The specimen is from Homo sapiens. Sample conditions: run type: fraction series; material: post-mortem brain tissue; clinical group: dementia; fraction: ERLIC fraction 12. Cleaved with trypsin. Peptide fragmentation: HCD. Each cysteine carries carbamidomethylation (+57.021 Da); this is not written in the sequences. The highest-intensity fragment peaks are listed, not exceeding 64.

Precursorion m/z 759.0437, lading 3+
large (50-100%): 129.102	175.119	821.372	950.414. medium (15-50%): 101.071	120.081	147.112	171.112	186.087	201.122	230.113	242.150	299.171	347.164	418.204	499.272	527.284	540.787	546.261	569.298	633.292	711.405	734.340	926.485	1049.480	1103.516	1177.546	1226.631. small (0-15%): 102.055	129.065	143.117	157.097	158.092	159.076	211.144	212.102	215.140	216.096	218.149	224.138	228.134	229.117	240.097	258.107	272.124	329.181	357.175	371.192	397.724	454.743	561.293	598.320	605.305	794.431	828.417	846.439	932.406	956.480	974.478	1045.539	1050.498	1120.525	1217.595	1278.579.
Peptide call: (ac)-KAEGVALTNATGAVESTSQAGDR 99%
Modifications: acetylation on the N-terminus
Calculated monoisotopic mass: 2274.1088 Da
Precursor mass error: +0.2 ppm
Share of listed intensity explained: 85%
From protein: Protein kinase C and casein kinase substrate in neurons protein 1 (PACSIN1, Q9BY11)
Species: Homo sapiens
Residues the ladder does not order: G4-V5, T8-N9, G21-D22
Peak annotations: 101.071 (Q immonium) | 102.055 (E immonium) | 129.065 (internal-GA) | 129.102 (internal-GV-CO) | 143.117 (a1) | 157.097 (internal-GV) | 158.092 (y1-NH3) | 159.076 (internal-TG) | 171.112 (b1) | 175.119 (y1) | 186.087 (internal-NA) | 201.122 (internal-VE-CO) | 212.102 (internal-ATG-H2O) | 215.140 (internal-LT) | 216.096 (internal-TN) | 224.138 (b2-H2O) | 228.134 (internal-GVA) | 229.117 (internal-VE) | 230.113 (internal-ATG) | 240.097 (internal-AEG-H2O) | 242.150 (b2) | 258.107 (internal-AEG) | 329.181 (internal-LTN) | 347.164 (y3) | 357.175 (internal-AEGV) | 371.192 (b3) | 397.724 (b8-H2O^2) | 418.204 (y4) | 454.743 (b9-H2O^2) | 499.272 (b10^2) | 527.284 (b5) | 540.787 (b11-H2O^2) | 546.261 (y5) | 569.298 (b12-H2O^2) | 598.320 (b6) | 605.305 (b13-NH3^2) | 633.292 (y6) | 711.405 (b7) | 734.340 (y7) | 794.431 (b8-H2O) | 821.372 (y8) | 926.485 (b9) | 932.406 (y9-H2O) | 950.414 (y9) | 956.480 (b20-NH3^2) | 1049.480 (y10) | 1103.516 (y11-NH3) | 1120.525 (y11) | 1177.546 (y12) | 1226.631 (b13) | 1278.579 (y13)